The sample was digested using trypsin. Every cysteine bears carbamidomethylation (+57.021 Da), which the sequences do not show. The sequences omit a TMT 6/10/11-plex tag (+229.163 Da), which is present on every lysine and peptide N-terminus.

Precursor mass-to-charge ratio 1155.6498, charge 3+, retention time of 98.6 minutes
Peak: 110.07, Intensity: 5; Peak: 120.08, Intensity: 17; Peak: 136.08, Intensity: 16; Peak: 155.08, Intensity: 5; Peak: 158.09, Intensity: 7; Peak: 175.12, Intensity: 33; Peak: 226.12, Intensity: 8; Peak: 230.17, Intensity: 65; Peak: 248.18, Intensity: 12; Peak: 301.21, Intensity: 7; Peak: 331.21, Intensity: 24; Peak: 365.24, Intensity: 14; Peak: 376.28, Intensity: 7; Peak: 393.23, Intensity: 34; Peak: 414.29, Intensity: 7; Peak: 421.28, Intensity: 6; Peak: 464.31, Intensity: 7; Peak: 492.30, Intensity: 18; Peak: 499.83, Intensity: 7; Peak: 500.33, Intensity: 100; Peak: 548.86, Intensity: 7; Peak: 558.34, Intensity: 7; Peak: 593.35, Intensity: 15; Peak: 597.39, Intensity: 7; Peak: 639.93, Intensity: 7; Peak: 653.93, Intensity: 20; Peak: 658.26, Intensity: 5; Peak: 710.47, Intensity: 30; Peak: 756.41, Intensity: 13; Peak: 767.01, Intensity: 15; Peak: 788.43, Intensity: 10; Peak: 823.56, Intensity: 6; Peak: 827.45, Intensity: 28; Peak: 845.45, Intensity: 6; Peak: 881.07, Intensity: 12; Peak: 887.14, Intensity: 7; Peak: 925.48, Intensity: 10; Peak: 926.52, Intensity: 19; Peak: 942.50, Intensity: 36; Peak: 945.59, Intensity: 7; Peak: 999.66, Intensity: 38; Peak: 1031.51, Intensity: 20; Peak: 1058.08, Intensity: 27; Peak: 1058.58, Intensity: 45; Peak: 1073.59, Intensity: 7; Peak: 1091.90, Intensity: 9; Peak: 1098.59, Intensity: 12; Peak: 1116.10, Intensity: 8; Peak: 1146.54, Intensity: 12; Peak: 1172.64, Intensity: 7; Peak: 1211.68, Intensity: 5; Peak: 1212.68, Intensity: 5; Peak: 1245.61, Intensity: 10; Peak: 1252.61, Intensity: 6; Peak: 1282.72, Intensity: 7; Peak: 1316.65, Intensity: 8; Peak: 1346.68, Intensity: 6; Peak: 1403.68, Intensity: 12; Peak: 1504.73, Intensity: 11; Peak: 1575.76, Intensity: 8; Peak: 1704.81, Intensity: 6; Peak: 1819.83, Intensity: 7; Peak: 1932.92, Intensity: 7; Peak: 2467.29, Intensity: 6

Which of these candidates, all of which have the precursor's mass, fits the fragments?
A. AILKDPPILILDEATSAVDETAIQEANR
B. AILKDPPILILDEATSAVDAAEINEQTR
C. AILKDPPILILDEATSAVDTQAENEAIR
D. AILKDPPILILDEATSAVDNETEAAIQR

(D)

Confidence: firm, 99%
Labelled peaks: 158.09 (y1-NH3+); 175.12 (y1+); 230.17 (intact tag); 301.21 (b1+); 414.29 (b2+); 421.28 (internal PPIL); 500.33 (b5++); 548.86 (b6++); 558.34 (y5+); 597.39 (b7++); 653.93 (b8++); 710.47 (b9++); 767.01 (b10++); 788.43 (y7+); 823.56 (b11++); 881.07 (b12++); 945.59 (b13++); 999.66 (b5+); 1031.51 (y9+); 1146.54 (y10+); 1245.61 (y11+); 1316.65 (y12+); 1403.68 (y13+); 1504.73 (y14+); 1575.76 (y15+); 1704.81 (y16+); 1819.83 (y17+); 1932.92 (y18+)